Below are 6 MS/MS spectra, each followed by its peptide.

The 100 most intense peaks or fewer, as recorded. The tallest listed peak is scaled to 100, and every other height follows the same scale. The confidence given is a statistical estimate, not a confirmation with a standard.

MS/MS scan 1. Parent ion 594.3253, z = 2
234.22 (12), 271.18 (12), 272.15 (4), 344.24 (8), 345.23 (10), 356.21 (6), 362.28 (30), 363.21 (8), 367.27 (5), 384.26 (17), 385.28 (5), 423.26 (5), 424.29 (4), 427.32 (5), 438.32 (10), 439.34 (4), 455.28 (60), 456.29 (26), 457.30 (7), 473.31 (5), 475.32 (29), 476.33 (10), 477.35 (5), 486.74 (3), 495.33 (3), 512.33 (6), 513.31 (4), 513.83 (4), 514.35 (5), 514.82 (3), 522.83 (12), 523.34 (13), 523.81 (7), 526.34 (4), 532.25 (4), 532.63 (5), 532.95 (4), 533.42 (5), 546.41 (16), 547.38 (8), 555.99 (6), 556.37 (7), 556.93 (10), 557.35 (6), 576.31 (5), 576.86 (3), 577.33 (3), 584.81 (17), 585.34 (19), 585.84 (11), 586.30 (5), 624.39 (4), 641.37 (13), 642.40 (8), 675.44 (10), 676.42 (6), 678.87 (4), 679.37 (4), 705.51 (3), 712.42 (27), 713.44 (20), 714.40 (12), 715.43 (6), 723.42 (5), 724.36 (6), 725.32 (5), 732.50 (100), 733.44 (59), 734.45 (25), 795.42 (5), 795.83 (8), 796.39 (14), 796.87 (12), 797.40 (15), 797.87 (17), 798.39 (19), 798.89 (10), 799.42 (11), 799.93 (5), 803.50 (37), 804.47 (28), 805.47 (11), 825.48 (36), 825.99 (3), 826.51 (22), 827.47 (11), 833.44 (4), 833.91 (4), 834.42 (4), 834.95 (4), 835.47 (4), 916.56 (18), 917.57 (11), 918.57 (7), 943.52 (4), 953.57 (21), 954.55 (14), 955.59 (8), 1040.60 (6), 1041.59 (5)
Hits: {"AAQLAGEAIQSK at M+1": "99%"}
PTMs: none
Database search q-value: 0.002
Protein: Succinate--CoA ligase [ADP-forming] subunit beta (sucC, B7GR21)
Neutral mass: 1186.636 Da (M+1 peak)
Marked peaks: 732.50 (y7), 455.28 (b5), 733.44 (y7 isotope), 803.50 (y8), 825.48 (b9), 362.28 (y3), 475.32 (y4), 712.42 (b8), 953.57 (b10), 916.56 (y9), 584.81 (precursor-H2O++), 384.26 (b4), 546.41 (y5), 954.55 (b10 isotope), 641.37 (b7), 234.22 (y2), 271.18 (b3), 522.83 (y10++), 917.57 (y9 isotope), 438.32 (b5-NH3), 675.44 (y6), 345.23 (y3-NH3), 476.33 (y4 isotope), 363.21 (y3 isotope), 344.24 (y3-H2O), 547.38 (y5 isotope), 1040.60 (b11), 512.33 (b6), 356.21 (a4), 385.28 (b4 isotope), 367.27 (b4-NH3), 427.32 (a5), 439.34 (b5-NH3 isotope), 624.39 (b7-NH3), 495.33 (b6-NH3)

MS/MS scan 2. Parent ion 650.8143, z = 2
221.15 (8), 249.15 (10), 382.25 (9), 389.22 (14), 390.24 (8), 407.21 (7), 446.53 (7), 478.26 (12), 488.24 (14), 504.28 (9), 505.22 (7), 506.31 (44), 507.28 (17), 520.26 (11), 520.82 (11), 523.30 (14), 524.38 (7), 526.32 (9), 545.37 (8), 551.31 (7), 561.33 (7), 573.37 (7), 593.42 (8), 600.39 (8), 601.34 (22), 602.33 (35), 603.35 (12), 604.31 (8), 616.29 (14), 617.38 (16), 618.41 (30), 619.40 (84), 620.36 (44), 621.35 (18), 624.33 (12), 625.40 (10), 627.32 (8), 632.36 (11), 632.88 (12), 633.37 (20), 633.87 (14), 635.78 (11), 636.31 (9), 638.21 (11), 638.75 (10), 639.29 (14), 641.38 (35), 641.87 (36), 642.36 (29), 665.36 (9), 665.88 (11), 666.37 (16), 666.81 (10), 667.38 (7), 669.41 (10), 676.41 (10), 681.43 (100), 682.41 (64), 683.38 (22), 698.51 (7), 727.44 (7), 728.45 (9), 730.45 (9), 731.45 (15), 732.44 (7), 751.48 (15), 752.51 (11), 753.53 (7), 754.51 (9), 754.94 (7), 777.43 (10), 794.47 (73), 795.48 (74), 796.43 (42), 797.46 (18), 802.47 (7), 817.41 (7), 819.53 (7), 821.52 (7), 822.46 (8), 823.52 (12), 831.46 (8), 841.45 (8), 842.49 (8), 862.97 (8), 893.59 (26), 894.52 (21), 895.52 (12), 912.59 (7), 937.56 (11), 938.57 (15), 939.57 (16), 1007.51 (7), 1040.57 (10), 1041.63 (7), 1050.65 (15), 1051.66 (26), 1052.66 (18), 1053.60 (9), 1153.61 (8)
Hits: {"DGSFVLGTNDFK at M+1": "99%"}
PTMs: none
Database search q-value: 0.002
Protein: Membrane lipoprotein lipid attachment site (Blon_0785, B7GQ08)
Neutral mass: 1299.614 Da (M+1 peak)
Marked peaks: 681.43 (y6), 619.40 (b6), 794.47 (y7), 506.31 (b5), 620.36 (b6 isotope), 641.38 (precursor-H2O++), 893.59 (y8), 601.34 (b6-H2O), 507.28 (b5 isotope), 389.22 (b4-H2O), 488.24 (b5-H2O), 523.30 (y4), 478.26 (a5), 624.33 (y5), 520.82 (y9++), 777.43 (b8), 676.41 (b7), 1040.57 (y9), 1153.61 (b11), 407.21 (b4), 1041.63 (y9 isotope)

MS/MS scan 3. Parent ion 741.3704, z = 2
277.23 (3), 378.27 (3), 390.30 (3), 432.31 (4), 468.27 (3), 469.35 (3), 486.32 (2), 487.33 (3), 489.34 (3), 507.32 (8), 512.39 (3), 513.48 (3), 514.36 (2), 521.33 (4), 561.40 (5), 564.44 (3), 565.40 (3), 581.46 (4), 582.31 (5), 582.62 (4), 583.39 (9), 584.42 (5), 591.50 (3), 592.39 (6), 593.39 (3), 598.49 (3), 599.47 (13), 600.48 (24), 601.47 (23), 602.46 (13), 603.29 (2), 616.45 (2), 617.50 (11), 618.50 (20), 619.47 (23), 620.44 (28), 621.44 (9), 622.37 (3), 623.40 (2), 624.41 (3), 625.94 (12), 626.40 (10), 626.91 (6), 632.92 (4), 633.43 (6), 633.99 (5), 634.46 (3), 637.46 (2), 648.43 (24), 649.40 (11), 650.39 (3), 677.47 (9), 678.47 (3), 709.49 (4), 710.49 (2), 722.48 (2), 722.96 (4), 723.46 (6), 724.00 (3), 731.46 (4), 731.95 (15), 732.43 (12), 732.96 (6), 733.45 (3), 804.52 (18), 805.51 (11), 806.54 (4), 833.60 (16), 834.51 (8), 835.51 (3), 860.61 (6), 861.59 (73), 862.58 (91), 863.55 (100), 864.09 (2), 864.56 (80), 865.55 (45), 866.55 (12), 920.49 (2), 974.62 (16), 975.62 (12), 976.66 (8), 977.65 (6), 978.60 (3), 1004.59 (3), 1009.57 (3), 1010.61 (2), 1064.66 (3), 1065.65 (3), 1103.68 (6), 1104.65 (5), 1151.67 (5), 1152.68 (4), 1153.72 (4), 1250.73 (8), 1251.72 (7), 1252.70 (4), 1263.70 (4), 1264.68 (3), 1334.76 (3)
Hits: {"VMFEIGGVSEDVAK at M+1": "99%"}
PTMs: none
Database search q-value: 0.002
Protein: Large ribosomal subunit protein uL16 (rplP, B7GND3)
Neutral mass: 1480.726 Da (M+1 peak)
Marked peaks: 861.59 (y9), 620.44 (b5), 648.43 (y6), 804.52 (y8), 974.62 (y10), 833.60 (b8), 731.95 (precursor-H2O++), 625.94 (y12++), 975.62 (y10 isotope), 805.51 (y8 isotope), 621.44 (b5 isotope), 677.47 (b6), 507.32 (b4), 1250.73 (y12), 834.51 (b8 isotope), 1251.72 (y12 isotope), 1103.68 (y11), 592.39 (a5), 1104.65 (y11 isotope), 561.40 (y5), 1263.70 (b12), 432.31 (y4), 678.47 (b6 isotope), 1264.68 (b12 isotope), 489.34 (b4-H2O), 1334.76 (b13), 378.27 (b3), 920.49 (b9)

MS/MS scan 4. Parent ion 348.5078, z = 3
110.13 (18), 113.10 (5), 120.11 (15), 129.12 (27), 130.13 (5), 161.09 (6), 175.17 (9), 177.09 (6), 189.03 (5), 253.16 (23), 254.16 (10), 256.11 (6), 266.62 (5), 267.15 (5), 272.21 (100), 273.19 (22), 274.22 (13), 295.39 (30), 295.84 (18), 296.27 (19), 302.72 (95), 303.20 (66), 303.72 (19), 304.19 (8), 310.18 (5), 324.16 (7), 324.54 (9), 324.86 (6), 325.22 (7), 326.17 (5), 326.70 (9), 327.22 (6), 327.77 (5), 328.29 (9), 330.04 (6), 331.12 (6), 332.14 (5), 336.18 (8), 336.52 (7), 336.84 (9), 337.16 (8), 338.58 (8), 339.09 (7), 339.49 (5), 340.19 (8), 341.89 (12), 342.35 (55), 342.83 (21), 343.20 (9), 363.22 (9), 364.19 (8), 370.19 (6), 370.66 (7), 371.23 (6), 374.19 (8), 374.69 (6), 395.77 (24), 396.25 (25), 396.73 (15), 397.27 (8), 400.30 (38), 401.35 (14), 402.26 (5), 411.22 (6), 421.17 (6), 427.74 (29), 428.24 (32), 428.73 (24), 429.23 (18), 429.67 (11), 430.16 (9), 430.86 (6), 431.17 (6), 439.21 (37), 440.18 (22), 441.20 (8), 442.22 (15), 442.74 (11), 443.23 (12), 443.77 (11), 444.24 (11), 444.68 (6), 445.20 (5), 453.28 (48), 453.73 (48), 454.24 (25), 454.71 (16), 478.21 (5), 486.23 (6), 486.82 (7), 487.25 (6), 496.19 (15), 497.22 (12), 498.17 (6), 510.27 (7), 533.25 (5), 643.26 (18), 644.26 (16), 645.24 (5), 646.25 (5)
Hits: {"HDGEGFKPR at M+1": "99%"}
PTMs: none
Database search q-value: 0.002
Protein: Helicase (Blon_1866, B7GTN1)
Neutral mass: 1042.502 Da (M+1 peak)
Marked peaks: 272.21 (y2), 302.72 (y5++), 342.35 (precursor-H2O+++), 453.28 (y8++), 400.30 (y3), 439.21 (b4), 395.77 (y7++), 253.16 (b2), 643.26 (b6), 110.13 (immonium H), 120.11 (immonium F), 496.19 (b5), 401.35 (y3 isotope), 175.17 (y1), 310.18 (b3)

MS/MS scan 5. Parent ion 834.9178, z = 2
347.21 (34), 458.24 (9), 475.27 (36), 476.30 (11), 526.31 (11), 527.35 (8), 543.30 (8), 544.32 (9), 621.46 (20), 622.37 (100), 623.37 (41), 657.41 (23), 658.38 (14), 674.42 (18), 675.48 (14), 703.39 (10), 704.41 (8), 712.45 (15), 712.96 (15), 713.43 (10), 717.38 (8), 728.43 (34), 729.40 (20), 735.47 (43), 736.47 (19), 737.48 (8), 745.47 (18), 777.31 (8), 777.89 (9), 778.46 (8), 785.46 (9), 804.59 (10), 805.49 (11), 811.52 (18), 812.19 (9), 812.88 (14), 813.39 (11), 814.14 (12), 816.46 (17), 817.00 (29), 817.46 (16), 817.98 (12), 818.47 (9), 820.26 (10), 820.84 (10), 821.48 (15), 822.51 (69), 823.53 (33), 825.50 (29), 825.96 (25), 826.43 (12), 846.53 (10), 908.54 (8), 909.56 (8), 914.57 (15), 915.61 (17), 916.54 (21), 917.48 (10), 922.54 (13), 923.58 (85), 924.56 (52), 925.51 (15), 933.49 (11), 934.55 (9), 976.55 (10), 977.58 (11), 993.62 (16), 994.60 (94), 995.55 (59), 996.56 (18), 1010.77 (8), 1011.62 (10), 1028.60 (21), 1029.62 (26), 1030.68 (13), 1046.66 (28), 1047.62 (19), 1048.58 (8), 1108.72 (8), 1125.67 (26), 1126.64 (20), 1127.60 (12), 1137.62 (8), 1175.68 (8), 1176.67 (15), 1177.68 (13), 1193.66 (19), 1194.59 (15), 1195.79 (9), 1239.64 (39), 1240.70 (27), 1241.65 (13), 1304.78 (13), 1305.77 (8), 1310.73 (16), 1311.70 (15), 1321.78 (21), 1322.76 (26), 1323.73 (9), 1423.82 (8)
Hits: {"LMLANMATSLFQN(deam)GR at M+1": "85%", "LMLANMATSLFQ(deam)NGR at M+1": "5%"}
PTMs: deamidation on N13
Protein: Large ribosomal subunit protein bL17 (rplQ, B7GNB3)
Neutral mass: 1667.821 Da (M+1 peak)
Marked peaks (best match): 622.37 (y5), 994.60 (y9), 923.58 (y8), 822.51 (y7), 995.55 (y9 isotope), 924.56 (y8 isotope), 735.47 (y6), 623.37 (y5 isotope), 1239.64 (y11), 475.27 (y4), 728.43 (b7-NH3), 347.21 (y3), 823.53 (y7 isotope), 825.50 (precursor-H2O++), 1046.66 (b10), 1240.70 (y11 isotope), 1029.62 (b10-NH3), 1125.67 (y10), 657.41 (b6-NH3), 1321.78 (b12), 1028.60 (b10-H2O), 916.54 (b9-NH3), 1126.64 (y10 isotope), 729.40 (b7-NH3 isotope), 1047.62 (b10 isotope), 1193.66 (b11), 736.47 (y6 isotope), 745.47 (b7), 674.42 (b6), 915.61 (b9-H2O), 1310.73 (y12), 1194.59 (b11 isotope), 712.45 (y13++), 1176.67 (b11-NH3), 1311.70 (y12 isotope), 1030.68 (b10-NH3 isotope), 1177.68 (b11-NH3 isotope), 933.49 (b9), 805.49 (y7-NH3), 526.31 (b5-NH3), 977.58 (y9-NH3), 476.30 (y4 isotope), 917.48 (b9-NH3 isotope), 846.53 (b8), 976.55 (y9-H2O), 458.24 (y4-NH3), 1423.82 (y13), 1108.72 (y10-NH3), 543.30 (b5), 1175.68 (b11-H2O)

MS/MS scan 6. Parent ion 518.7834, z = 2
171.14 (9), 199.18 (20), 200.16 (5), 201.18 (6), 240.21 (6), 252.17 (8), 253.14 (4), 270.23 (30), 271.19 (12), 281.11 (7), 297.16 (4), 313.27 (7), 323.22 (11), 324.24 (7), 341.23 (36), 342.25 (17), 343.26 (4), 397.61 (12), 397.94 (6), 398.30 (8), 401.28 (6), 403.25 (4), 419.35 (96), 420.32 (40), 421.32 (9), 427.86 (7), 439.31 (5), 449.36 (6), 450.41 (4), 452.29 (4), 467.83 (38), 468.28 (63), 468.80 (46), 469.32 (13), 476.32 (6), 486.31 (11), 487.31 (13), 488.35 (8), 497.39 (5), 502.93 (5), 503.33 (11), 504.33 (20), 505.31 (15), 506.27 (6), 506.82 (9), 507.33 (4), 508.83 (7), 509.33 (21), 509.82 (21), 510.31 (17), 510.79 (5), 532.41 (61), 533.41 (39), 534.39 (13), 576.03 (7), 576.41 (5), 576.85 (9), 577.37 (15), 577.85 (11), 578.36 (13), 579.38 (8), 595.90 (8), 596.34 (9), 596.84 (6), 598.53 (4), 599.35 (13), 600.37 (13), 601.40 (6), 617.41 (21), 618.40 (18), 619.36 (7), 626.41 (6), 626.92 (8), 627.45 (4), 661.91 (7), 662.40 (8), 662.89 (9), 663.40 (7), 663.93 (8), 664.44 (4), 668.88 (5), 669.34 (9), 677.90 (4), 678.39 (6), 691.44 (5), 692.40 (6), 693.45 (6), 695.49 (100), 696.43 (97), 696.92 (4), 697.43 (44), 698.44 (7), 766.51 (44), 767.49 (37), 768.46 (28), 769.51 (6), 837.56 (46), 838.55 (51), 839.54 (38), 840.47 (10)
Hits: {"TPAAYLPFR at M+1": "99%"}
PTMs: none
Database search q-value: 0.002
Protein: Extracellular solute-binding protein, family 3 (Blon_0760, B7GPY4)
Neutral mass: 1035.552 Da (M+1 peak)
Marked peaks: 695.49 (y5), 419.35 (y3), 532.41 (y4), 837.56 (y7), 766.51 (y6), 467.83 (y8++), 341.23 (b4), 270.23 (b3), 509.33 (precursor-H2O++), 617.41 (b6), 199.18 (b2), 504.33 (b5), 599.35 (b6-H2O), 323.22 (b4-H2O), 486.31 (b5-H2O), 171.14 (a2), 252.17 (b3-H2O), 313.27 (a4), 401.28 (y3-H2O), 476.32 (a5)

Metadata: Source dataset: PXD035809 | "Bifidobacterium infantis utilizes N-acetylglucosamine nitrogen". Organisms in this study: Bifidobacterium longum subsp. infantis and Bifidobacterium longum subsp. infantis ATCC 15697 = JCM 1222 = DSM 20088. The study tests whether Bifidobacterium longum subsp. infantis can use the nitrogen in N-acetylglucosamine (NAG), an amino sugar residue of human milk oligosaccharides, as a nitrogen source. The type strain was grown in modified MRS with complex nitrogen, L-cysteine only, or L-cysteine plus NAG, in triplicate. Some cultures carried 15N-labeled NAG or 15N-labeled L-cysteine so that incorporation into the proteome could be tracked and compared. Sample conditions: strain: ATCC 15697 (UMA 272); material: cells; medium: modified MRS with L-cysteine 0.03% and N-acetylglucosamine 2%; treatment: 15N-labeled N-acetylglucosamine; time: mid-exponential phase. Digestion enzyme: trypsin. Instrument used: Orbitrap Fusion. MS2 resolution: low (0.5 m/z tolerance).